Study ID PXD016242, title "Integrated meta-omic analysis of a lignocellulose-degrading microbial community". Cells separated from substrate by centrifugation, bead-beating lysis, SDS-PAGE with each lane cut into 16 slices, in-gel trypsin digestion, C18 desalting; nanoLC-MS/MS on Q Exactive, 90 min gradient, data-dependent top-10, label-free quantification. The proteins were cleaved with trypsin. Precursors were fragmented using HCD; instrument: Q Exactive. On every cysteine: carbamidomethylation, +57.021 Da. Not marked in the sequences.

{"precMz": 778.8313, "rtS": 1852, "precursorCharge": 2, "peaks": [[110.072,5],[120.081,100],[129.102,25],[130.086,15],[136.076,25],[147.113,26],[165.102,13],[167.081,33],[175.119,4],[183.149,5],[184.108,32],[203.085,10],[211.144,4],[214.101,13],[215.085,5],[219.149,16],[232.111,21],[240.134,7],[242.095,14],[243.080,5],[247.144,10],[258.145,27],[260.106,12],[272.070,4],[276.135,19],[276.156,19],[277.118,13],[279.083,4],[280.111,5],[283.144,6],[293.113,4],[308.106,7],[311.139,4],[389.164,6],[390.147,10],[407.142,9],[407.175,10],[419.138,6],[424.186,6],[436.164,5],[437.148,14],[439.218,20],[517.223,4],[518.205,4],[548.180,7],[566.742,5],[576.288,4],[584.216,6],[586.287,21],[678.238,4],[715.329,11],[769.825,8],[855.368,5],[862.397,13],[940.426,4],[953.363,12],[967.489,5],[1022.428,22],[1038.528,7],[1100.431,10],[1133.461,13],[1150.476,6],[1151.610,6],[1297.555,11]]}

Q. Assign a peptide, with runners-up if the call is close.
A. QMFQCFEFYEK
How sure: very high
Runners-up: n/a

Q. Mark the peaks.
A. 120.081 is F immonium, 258.145 is y2-H2O+, 147.113 is y1+, 136.076 is Y immonium, 129.102 is y1-H2O+, 1022.428 is y7+, 586.287 is y4+, 232.111 is a2+, 439.218 is y3+, 276.135 is int. FQ, 276.156 is y2+, 130.086 is y1-NH3+, 242.095 is b2-H2O+, 437.148 is int. CFE, 1133.461 is y8-NH3+, 862.397 is y6+, 277.118 is int. FE, 260.106 is b2+, 953.363 is b7-H2O+, 1297.555 is y9+, 715.329 is y5+, 407.175 is b3+, 390.147 is b3-NH3+, 1100.431 is b8-H2O+, 769.825 is precursor-H2O++, 308.106 is int. CF, 419.138 is int. CFE-H2O, 1150.476 is y8+, 389.164 is b3-H2O+, 584.216 is int. CFEF, 424.186 is int. FEF, 283.144 is int. FY-CO, 280.111 is int. CF-CO, 436.164 is int. FQC, 243.080 is b2-NH3+, 566.742 is y8-H2O++, 293.113 is int. YE, 517.223 is b4-H2O+, 311.139 is int. FY, 678.238 is b5-NH3+, 518.205 is b4-NH3+

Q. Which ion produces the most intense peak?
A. Assignment for m/z 120.081: F immonium, i.e. the immonium ion of phenylalanine.

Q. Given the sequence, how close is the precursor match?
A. With a calculated m/z of 778.8311, the error comes to +0.3 ppm.